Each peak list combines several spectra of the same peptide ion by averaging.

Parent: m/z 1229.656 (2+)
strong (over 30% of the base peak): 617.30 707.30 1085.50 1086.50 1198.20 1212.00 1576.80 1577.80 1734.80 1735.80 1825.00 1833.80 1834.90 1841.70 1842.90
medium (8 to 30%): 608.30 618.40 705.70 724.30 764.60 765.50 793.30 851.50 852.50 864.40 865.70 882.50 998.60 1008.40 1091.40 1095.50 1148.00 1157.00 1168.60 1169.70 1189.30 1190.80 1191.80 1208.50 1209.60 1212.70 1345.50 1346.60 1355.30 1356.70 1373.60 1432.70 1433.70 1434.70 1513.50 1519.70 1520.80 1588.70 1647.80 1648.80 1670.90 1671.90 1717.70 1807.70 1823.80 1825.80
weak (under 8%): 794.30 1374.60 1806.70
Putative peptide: LGLANGVVSAGSSIFSM[Oxidation]SFPFLIK, 99%
PTMs: oxidation on M17
Elemental formula: C114H180N26O32S
Backbone bonds with an ion: 10 of 23
Residues whose order the peaks leave open: L1-V7, S13-F15, S18-F19, P20-K24
Assigned peaks: 608.30 b7-NH3, 617.30 y5, 618.40 y5 M+1, 707.30 b8-NH3, 724.30 b8, 793.30 b9-H2O, 851.50 y7, 864.40 b10-H2O, 882.50 b10, 998.60 y8, 1008.40 b12-H2O, 1085.50 y9, 1086.50 y9 M+1, 1095.50 b13-H2O, 1208.50 b14-H2O, 1209.60 b14-NH3, 1356.70 b15-NH3, 1373.60 b15, 1374.60 b15 M+1, 1432.70 y12, 1433.70 y12 M+1, 1519.70 y13, 1576.80 y14, 1577.80 y14 M+1, 1647.80 y15, 1648.80 y15 M+1, 1734.80 y16, 1735.80 y16 M+1, 1823.80 b19-H2O, 1833.80 y17, 1834.90 y17 M+1, 1841.70 b19

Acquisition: Source organism: Rattus norvegicus. Fragmented using CID. Fragment tolerance: 0.5 m/z.